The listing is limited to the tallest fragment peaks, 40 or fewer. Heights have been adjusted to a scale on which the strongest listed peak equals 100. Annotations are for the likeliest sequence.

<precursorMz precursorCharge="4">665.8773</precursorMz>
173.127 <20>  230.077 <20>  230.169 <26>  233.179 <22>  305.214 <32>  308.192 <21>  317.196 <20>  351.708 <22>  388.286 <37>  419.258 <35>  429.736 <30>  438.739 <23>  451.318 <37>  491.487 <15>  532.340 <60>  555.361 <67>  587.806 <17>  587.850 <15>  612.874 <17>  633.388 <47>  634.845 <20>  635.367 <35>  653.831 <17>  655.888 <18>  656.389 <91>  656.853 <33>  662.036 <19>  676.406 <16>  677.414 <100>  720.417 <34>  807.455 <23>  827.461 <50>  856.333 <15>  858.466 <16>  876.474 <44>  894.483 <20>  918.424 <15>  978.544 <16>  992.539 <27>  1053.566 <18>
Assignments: y1 +K(tmtpro) at 451.32 | y3 +PE at 677.41 | y4++ +K(tmtpro) at 555.36 | y5++ +D at 612.87 | y6++ +S at 656.39 | y9++ +NDI at 827.46 | b1 +(tmtpro)-N at 419.26 | b2 +L at 532.34 | b3 +T at 633.39 | b4 +S at 720.42 | b5 +S at 807.46 | b6 +S at 894.48 | b13++ at 992.54 | b6-H2O at 876.47 | int ND at 230.08 | int SDK(tmtpro) at 635.37 | whole tag at 305.21
Top candidate: (tmtpro)-NLTSSSLNDISDK(tmtpro)PEK(tmtpro), very strong, 99%
Theoretical neutral mass: 2659.4850 Da | Precursor mass error: -1.8 ppm | Observed mass: 2659.480 Da | Stretches of unproven order: N8-I10, P14-E15

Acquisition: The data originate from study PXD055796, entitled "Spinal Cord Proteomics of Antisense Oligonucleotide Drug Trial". The sample derives from Homo sapiens. Conditions of this sample: run type: fraction series; material: spinal cord tissue; extract: high-pH reversed-phase peptide fraction; fraction: 87. Digestion: trypsin. Data were collected with HCD fragmentation on Orbitrap Astral.